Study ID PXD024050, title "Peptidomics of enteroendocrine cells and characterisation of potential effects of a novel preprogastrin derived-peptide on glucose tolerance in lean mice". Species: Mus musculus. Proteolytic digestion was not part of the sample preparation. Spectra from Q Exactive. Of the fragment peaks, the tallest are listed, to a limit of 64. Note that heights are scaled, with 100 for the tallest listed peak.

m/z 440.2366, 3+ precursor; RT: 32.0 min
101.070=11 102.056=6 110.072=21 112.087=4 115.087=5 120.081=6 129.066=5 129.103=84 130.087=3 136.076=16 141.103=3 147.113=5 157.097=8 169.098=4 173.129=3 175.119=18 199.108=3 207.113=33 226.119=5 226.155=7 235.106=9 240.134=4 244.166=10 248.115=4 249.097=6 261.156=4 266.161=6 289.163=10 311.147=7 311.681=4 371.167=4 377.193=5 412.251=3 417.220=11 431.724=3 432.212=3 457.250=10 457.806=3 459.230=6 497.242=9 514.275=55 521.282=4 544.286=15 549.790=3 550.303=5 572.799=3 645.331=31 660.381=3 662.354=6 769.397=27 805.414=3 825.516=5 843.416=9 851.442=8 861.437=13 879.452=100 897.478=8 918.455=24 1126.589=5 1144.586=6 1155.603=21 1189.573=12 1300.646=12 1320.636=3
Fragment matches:
175.119	y1 +R
289.163	y3 +GG
417.220	y4 +Q
514.275	y5 +P
769.397	y8 +PSA
157.097	b2 +GV
544.286	b11^2+
1144.586	b12 +G
572.799	b12^2+
497.242	y5-NH3
129.103	a2
101.070	imm(Q)
110.072	imm(H)
112.087	imm(R-NH3)
Putative peptide: GVQHKPSAPQGGR (confidence 99%)
Elemental formula: C55H91N21O17; Theoretical neutral mass: 1317.6902 Da; Backbone bonds with an ion: 7 of 12; Protein match: Ras-related protein Rab-14 (Rab14, Q91V41); Position in protein: 189-201; Residues the ladder does not order: G1-V2, Q3-K5, P6-A8